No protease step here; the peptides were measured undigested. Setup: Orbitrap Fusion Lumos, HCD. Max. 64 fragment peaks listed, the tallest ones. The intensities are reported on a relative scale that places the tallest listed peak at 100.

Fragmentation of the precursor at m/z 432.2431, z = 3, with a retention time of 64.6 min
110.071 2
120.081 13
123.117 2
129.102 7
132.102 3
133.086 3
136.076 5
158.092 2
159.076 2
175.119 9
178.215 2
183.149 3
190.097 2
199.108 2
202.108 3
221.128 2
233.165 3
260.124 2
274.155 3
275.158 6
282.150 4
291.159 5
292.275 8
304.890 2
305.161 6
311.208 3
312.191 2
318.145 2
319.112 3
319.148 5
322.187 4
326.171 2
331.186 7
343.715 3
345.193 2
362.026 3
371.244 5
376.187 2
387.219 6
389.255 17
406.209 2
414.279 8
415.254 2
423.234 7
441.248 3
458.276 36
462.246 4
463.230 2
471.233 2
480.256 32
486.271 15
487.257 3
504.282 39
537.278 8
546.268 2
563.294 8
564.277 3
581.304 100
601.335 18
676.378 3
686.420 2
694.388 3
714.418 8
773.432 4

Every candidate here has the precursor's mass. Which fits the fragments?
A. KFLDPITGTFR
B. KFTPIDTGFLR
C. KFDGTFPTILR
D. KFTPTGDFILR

Pick A, KFLDPITGTFR. b and y ions that find a matching peak: 11 for A, 1 for B, 1 for C and 1 for D.

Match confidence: 99%
Peaks accounted for:
581.304  y5
504.282  b4
480.256  y4
601.335  b5
389.255  b3
486.271  b4-H2O
120.081  immonium F
175.119  y1
714.418  b6
563.294  y5-H2O
423.234  y3
387.219  y7-H2O^2
305.161  y2-NH3
371.244  b3-H2O
291.159  y5^2
773.432  y7-H2O
322.187  y2
282.150  y5-H2O^2
462.246  y4-H2O
487.257  b4-NH3
564.277  y5-NH3
694.388  y6
676.378  y6-H2O
158.092  y1-NH3
406.209  y3-NH3
326.171  int. LDP
159.076  int. TG
376.187  int. FLD
463.230  y4-NH3
312.191  int. PIT
260.124  int. TGT
686.420  a6